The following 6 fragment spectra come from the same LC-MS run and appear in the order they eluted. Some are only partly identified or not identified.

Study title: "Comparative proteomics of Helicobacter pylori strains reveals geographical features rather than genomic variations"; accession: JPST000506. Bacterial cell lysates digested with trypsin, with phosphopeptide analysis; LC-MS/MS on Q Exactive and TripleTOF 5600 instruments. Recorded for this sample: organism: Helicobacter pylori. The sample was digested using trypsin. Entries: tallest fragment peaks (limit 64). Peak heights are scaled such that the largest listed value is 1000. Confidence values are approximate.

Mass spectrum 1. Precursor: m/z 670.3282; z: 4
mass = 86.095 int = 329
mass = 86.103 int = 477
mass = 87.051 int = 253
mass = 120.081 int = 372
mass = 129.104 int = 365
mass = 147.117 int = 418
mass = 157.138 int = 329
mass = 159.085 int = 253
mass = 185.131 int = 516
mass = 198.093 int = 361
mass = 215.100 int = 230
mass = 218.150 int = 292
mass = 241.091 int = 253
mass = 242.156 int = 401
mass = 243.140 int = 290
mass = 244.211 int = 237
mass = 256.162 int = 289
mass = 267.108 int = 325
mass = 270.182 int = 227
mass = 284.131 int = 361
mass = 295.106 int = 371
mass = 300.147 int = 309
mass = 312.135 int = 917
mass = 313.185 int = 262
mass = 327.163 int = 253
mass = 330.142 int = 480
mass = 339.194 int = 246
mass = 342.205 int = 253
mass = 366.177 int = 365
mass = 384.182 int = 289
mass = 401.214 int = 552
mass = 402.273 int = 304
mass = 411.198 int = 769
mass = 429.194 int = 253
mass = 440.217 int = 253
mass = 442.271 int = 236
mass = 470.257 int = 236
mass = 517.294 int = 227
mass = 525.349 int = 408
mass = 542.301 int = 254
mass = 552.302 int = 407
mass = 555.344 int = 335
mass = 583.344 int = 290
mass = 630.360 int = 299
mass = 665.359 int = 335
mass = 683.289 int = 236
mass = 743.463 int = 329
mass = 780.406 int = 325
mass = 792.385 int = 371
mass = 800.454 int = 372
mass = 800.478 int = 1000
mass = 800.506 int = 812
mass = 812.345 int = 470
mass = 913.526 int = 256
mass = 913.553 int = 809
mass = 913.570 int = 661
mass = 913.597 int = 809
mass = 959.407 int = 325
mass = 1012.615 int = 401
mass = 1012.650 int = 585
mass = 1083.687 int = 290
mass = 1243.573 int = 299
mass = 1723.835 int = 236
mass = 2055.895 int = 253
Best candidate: LAALGVVDSEITHEFNSN(deam)DLEYLK
Estimated probability: 0.50
Next best: LAALGVVDSEITHEFN(deam)SNDLEYLK (confidence 0.25)
Positional isomers that this scan does not fully resolve.
Interpreted peaks under the best match: [(86.10, "immonium L/I"), (120.08, "immonium F"), (185.13, "b2"), (256.16, "b3"), (525.35, "b6"), (552.30, "y4"), (780.41, "y6"), (1243.57, "y10"), (1723.84, "y14")]

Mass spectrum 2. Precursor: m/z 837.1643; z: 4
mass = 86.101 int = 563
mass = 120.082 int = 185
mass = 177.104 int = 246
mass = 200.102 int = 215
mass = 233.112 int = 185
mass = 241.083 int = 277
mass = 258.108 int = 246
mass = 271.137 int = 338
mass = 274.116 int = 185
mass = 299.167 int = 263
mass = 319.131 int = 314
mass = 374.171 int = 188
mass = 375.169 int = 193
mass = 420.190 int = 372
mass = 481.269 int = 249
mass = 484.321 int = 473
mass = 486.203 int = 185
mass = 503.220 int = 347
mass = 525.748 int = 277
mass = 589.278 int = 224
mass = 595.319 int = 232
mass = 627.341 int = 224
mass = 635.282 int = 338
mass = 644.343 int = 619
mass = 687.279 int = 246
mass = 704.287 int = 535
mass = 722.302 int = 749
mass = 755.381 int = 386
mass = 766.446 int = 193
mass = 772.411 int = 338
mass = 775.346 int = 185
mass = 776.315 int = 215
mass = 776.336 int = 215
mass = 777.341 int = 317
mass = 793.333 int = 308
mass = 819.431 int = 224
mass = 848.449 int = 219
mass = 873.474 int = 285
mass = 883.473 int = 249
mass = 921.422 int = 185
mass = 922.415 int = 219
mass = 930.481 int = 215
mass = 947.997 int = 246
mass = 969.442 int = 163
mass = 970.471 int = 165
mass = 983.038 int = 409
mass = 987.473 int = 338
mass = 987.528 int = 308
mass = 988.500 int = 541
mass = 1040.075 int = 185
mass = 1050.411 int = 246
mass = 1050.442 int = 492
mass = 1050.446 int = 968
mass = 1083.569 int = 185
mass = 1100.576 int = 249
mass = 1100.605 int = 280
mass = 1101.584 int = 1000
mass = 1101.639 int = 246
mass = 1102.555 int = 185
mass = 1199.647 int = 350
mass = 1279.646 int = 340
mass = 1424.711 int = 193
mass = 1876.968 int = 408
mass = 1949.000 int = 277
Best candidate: FDITNNAEQLLNQAANIM(ox)QVLNTQC(cam)PLVR with an M+1 precursor
Estimated probability: 0.35
Next best: FDITN(deam)NAEQLLNQAANIM(ox)QVLNTQC(cam)PLVR (confidence 0.10); FDITNN(deam)AEQLLNQAANIM(ox)QVLNTQC(cam)PLVR (confidence 0.10)
The 1 Da shift has two readings: isotope or deamidation.
Interpreted peaks under the best match: [(120.08, "immonium F"), (484.32, "y4"), (627.34, "y5-NH3"), (644.34, "y5"), (755.38, "y6-NH3"), (772.41, "y6"), (873.47, "y7"), (970.47, "y8-NH3"), (1083.57, "y9-NH3"), (1100.58, "y9"), (1101.58, "y9 13C"), (1199.65, "y10")]

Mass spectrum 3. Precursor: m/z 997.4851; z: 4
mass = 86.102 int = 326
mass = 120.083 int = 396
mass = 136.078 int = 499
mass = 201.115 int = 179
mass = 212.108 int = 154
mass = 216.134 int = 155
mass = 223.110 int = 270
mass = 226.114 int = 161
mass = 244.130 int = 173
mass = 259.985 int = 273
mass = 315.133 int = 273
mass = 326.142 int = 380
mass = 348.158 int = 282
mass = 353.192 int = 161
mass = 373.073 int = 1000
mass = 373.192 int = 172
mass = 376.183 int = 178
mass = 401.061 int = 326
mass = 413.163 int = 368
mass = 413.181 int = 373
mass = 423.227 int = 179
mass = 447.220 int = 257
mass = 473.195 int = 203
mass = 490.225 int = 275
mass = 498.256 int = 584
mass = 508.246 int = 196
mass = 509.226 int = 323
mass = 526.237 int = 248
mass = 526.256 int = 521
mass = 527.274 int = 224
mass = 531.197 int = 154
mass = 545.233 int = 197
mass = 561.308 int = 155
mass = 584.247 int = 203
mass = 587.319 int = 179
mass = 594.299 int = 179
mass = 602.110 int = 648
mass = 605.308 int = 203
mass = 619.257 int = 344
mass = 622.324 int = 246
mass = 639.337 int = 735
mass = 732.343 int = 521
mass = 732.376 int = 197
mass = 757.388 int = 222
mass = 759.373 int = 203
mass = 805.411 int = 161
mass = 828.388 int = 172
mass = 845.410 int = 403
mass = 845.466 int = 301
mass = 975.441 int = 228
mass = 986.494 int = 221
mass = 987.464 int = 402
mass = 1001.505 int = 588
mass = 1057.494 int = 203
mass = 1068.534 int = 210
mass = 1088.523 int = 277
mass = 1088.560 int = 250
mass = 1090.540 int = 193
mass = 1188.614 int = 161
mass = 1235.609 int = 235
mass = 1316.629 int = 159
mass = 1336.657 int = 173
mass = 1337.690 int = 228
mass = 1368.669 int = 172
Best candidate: SPNNLIPSYVITN(deam)GYRPVADLDSYTFSGVLLENNDK
Estimated probability: 0.80
Interpreted peaks: [(120.08, "immonium F"), (136.08, "immonium Y"), (244.13, "y2-H2O"), (326.14, "int. PNN"), (376.18, "y3"), (413.18, "b4"), (423.23, "y7^2"), (447.22, "int. PSYV"), (473.20, "y4-NH3"), (490.23, "y4"), (508.25, "b5-H2O"), (509.23, "b5-NH3"), (526.26, "b5"), (619.26, "y5"), (622.32, "b6-NH3"), (639.34, "b6"), (732.34, "y6"), (805.41, "b8-H2O"), (986.49, "b9"), (1001.51, "y9"), (1068.53, "b10-NH3"), (1088.56, "y10"), (1090.54, "y20-NH3^2"), (1235.61, "y11"), (1336.66, "y12")]

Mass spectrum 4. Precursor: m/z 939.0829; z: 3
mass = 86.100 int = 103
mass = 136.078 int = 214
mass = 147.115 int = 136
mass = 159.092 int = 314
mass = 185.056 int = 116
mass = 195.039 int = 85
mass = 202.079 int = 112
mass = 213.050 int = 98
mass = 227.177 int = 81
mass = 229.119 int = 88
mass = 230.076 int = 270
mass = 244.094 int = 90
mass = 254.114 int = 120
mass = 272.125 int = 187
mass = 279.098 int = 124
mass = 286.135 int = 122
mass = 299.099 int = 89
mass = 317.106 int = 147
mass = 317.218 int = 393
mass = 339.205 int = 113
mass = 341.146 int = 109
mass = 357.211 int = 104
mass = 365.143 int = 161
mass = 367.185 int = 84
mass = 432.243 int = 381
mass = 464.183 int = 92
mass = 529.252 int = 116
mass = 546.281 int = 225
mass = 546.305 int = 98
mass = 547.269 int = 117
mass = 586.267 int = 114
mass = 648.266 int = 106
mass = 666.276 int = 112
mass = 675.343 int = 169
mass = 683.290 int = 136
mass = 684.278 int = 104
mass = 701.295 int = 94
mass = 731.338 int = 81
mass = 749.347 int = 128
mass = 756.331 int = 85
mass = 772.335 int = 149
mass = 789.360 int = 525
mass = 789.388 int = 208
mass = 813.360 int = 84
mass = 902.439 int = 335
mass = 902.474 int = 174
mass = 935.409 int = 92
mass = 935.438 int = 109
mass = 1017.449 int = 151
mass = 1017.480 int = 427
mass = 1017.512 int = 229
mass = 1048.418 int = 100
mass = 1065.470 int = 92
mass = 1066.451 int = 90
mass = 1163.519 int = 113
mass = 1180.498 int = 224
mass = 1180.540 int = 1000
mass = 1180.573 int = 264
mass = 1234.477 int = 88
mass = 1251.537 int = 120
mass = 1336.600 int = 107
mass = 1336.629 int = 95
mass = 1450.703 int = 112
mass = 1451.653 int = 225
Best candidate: DNSPSSISNYWLDGVYDINENN(deam)GIK
Estimated probability: 0.98
Interpreted peaks: [(136.08, "immonium Y"), (147.12, "y1"), (159.09, "immonium W"), (202.08, "a2"), (213.05, "b2-NH3"), (229.12, "int. LD"), (230.08, "b2"), (279.10, "int. YD"), (299.10, "b3-H2O"), (317.11, "b3"), (317.22, "y3"), (365.14, "int. SNY"), (432.24, "y4"), (529.25, "y5-NH3"), (546.28, "y5"), (675.34, "y6"), (683.29, "b7-H2O"), (684.28, "b7-NH3"), (701.30, "b7"), (772.34, "y7-NH3"), (789.39, "y7"), (902.47, "y8"), (1017.48, "y9"), (1048.42, "b10-NH3"), (1065.47, "b10"), (1163.52, "y10-NH3"), (1180.54, "y10"), (1234.48, "b11-NH3"), (1251.54, "b11"), (1336.63, "y12"), (1451.65, "y13")]

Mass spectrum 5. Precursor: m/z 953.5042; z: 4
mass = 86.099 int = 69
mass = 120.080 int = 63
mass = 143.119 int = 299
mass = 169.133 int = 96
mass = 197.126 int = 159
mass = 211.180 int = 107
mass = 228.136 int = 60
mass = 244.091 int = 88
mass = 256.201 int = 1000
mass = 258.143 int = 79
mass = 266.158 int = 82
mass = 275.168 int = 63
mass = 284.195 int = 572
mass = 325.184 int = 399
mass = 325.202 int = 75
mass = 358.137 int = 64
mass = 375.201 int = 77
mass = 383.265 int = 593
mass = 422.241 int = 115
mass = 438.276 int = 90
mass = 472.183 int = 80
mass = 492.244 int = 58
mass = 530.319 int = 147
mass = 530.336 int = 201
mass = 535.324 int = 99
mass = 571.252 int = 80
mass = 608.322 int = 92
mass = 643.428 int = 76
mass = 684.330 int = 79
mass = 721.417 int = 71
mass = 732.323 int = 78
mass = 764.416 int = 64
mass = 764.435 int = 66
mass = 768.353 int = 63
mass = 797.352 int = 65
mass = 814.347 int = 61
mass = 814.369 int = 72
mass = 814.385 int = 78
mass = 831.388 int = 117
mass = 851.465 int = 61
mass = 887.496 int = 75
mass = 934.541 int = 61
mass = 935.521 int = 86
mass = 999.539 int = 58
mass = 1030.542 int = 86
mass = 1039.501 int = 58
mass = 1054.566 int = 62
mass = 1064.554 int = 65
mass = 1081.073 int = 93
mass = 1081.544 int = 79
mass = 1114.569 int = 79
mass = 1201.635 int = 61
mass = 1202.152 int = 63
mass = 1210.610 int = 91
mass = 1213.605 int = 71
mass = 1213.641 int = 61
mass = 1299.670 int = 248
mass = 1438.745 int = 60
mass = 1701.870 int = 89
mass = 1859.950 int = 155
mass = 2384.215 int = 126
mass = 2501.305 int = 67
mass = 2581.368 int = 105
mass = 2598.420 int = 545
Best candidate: (cam)-LIVFLNENNVPVQLTSISAPEHKFEGLTQIFQK
Estimated probability: 0.75
Interpreted peaks: [(86.10, "immonium L/I"), (120.08, "immonium F"), (143.12, "a1"), (169.13, "int. VP-CO"), (197.13, "int. VP"), (228.14, "int. LN"), (244.09, "int. NE"), (256.20, "a2"), (258.14, "y2-NH3"), (275.17, "y2"), (284.20, "b2"), (358.14, "int. NEN"), (375.20, "int. FLN"), (383.27, "b3"), (422.24, "y3"), (530.34, "b4"), (535.32, "y4"), (643.43, "b5"), (764.44, "y6"), (851.47, "y14^2"), (934.54, "y8"), (1030.54, "y18^2"), (1081.07, "y19^2"), (1114.57, "b9"), (1201.64, "y21^2"), (1213.64, "b10"), (1701.87, "y14"), (1859.95, "y16"), (2384.22, "y21-H2O"), (2501.31, "y22"), (2581.37, "y23-NH3"), (2598.42, "y23")]

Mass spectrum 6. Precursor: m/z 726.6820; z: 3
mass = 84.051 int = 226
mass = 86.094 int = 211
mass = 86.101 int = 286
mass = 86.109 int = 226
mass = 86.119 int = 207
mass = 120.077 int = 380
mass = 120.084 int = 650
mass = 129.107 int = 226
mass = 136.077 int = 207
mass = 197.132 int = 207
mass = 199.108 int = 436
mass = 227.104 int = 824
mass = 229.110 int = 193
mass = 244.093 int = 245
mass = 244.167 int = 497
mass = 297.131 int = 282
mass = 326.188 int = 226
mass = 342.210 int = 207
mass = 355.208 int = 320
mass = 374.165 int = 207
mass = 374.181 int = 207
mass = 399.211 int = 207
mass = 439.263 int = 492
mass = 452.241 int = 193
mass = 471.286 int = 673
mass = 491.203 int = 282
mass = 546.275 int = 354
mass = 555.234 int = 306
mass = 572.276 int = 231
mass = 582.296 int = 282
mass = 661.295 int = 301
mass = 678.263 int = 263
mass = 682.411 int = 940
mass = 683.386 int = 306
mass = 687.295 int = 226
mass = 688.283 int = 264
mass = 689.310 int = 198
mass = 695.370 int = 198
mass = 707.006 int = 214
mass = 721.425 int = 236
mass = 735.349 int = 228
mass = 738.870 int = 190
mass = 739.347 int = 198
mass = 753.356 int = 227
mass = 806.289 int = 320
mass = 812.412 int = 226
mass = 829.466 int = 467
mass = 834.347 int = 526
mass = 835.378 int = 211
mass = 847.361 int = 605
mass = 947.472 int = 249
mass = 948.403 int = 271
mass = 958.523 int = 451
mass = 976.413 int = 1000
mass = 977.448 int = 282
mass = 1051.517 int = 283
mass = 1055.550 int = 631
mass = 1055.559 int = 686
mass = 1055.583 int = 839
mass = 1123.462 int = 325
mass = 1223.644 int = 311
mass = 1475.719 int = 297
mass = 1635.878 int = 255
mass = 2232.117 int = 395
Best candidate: (cam)-LPMFDADEFPEFPVIEPK
Estimated probability: 0.70
Interpreted peaks: [(86.09, "immonium L/I"), (244.17, "y2"), (399.21, "b3"), (546.28, "b4"), (661.30, "b5"), (682.41, "y6"), (829.47, "y7"), (847.36, "b7"), (958.52, "y8"), (976.41, "b8"), (1055.58, "y9"), (1123.46, "b9")]